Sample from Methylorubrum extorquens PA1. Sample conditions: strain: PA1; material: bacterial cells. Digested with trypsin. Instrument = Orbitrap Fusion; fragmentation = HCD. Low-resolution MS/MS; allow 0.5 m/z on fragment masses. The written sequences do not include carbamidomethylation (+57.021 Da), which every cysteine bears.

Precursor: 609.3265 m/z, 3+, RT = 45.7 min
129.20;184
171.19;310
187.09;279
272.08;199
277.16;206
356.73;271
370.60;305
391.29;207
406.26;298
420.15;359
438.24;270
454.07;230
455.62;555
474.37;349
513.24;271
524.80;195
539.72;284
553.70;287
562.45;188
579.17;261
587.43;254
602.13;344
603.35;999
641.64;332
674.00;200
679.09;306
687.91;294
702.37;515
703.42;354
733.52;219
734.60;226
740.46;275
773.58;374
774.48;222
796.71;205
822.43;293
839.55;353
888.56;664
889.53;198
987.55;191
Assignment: unassigned